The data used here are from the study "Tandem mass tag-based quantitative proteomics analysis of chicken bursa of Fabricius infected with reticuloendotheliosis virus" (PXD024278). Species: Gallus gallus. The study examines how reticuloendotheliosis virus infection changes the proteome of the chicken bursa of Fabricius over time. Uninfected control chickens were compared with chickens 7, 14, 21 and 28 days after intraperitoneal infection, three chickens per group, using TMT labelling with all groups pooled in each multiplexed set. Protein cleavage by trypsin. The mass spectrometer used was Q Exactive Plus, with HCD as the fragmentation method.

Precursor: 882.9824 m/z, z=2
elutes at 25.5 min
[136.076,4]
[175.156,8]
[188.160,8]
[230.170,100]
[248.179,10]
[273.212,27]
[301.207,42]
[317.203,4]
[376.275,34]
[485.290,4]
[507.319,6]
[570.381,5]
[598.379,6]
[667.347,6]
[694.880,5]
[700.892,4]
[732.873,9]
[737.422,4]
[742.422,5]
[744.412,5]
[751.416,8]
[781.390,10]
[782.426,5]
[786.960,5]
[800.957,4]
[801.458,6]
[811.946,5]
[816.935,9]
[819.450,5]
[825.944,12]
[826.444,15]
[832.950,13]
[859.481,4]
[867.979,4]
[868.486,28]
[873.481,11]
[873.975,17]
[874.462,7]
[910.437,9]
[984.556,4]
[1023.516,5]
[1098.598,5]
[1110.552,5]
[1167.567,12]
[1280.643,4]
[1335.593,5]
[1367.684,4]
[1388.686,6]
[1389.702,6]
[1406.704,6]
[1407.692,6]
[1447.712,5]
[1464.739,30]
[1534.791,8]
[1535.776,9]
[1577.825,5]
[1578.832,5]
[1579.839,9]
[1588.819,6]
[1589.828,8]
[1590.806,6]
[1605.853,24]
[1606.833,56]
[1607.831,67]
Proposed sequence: [+229.1629]-APSLGSLENC[+57.0215]MK[+229.1629]
Assignment confidence: probable
Competing matches: nothing close
Mods: a TMT 6/10/11-plex tag on the N-terminus, carbamidomethylation on C10 and a TMT 6/10/11-plex tag on K12; Elemental formula: C69[13C]8H131N17[15N]2O23S2; Calculated monoisotopic mass: 1763.9316 Da; Error: +10.6 ppm; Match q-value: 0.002; Protein's organism: Gallus gallus; Residues the ladder does not order: none
Ions assigned:
ion	m/z
intact tag	230.170
a1	273.212
b1	301.207
y1	376.275
b3	485.290
y2	507.319
a4	570.381
b4	598.379
y3	667.347
y11(2+)	732.873
b6	742.422
y4	781.390
parent-H2O(2+)	873.975
parent-NH3(2+)	874.462
y5	910.437
b8	984.556
y6	1023.516
b9	1098.598
y7	1110.552
y8	1167.567
y9	1280.643
y10	1367.684
y11-NH3	1447.712
y11	1464.739